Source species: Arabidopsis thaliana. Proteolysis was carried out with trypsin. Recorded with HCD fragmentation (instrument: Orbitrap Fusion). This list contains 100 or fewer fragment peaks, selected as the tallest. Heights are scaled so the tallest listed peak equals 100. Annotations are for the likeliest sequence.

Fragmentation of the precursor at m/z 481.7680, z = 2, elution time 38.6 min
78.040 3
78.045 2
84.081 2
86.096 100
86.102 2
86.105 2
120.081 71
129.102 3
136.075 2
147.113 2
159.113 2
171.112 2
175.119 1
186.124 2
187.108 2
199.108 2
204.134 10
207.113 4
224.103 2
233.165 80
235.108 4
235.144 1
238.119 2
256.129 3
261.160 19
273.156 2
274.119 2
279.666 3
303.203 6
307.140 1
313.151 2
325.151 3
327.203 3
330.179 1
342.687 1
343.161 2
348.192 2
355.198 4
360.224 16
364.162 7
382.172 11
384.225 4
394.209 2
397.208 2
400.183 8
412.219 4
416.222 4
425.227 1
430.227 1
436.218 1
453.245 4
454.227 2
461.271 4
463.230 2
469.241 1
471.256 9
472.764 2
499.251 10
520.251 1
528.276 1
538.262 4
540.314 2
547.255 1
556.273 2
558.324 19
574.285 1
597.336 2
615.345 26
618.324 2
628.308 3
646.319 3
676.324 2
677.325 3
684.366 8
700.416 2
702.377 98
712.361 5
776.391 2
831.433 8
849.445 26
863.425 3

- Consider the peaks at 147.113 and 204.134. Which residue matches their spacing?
  Gap of 57.021 observed, consistent with residue mass 57.021 for glycine (G).

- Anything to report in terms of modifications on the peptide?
  No reportable modification.

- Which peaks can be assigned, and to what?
  147.113 = y1 +K; 204.134 = y2 +G; 303.203 = y3 +V; 360.224 = y4 +G; 461.271 = y5 +T; 558.324 = y6 +P; 279.666 = y6^2; 615.345 = y7 +G; 702.377 = y8 +S; 849.445 = y9 +F; 425.227 = y9^2; 261.160 = b2 +IF; 348.192 = b3 +S; 129.102 = y1-H2O; 186.124 = y2-H2O; 187.108 = y2-NH3; 540.314 = y6-H2O; 597.336 = y7-H2O; 684.366 = y8-H2O; 342.687 = y8-H2O^2; 831.433 = y9-H2O; 416.222 = y9-H2O^2; 330.179 = b3-H2O; 233.165 = a2; 472.764 = prec-H2O^2; 171.112 = PT-CO internal; 199.108 = PT internal; 207.113 = FS-CO internal; 235.108 = FS internal; 238.119 = GPT-H2O internal; 256.129 = GPT internal; 313.151 = GPTG internal; 343.161 = SGPT internal; 355.198 = PTGV internal; 412.219 = PTGVG internal; 84.081 = immonium K-NH3; 86.096 = immonium L/I; 120.081 = immonium F

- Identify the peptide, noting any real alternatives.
  IFSGPTGVGK
Assignment confidence: 99%

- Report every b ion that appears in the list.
  b2 and b3.

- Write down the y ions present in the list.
  y1, y2, y3, y4, y5, y6, y7, y8 and y9.

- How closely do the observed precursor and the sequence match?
  Calculated m/z: 481.7689; error: -1.9 ppm.

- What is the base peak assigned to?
  m/z: 86.096 | Ion: immonium L/I | Description: the immonium ion of leucine or isoleucine